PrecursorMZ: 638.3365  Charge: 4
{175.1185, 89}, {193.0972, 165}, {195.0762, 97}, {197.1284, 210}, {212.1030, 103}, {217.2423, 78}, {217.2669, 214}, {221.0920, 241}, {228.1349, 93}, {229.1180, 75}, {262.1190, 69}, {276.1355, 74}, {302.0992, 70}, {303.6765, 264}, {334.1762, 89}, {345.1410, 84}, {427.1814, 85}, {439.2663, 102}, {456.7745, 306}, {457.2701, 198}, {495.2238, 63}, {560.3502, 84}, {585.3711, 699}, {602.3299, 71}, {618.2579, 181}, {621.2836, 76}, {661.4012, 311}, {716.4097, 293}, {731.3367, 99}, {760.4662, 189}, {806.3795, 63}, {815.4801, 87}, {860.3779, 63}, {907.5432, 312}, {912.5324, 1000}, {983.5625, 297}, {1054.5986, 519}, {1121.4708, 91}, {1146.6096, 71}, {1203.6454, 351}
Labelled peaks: int GY-CO at 193.0972, int PV at 197.1284, int GY at 221.0920, int GGL at 228.1349, int FGG at 262.1190, int EGD at 302.0992, int LGY at 334.1762, int PVNK at 439.2663, y8^2 at 456.7745, b9-H2O^2 at 495.2238, y5 at 585.3711, y11^2 at 602.3299, b6 at 618.2579, y6 at 716.4097, b7 at 731.3367, y7 at 815.4801, b8 at 860.3779, y8 at 912.5324, y9 at 983.5625, y11 at 1203.6454
Ranking:
* GKEGDMIEFGGLLGYAPVMPVNKK - 90%
PTMs: none; Molecular formula: C115H184N28O33S2; Calculated mass: 2549.3022 Da; Matched intensity: 60%; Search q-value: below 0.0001; Precursor neutral mass: 2549.317 Da

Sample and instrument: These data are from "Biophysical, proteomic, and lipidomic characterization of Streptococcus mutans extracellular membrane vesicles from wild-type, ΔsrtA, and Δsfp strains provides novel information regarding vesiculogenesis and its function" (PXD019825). This one is from Streptococcus mutans serotype C. Recorded for this sample: material: cytoplasmic membrane; medium: Terleckyj defined medium; genotype: wild type. The digesting enzyme was trypsin. Measured on Q Exactive HF.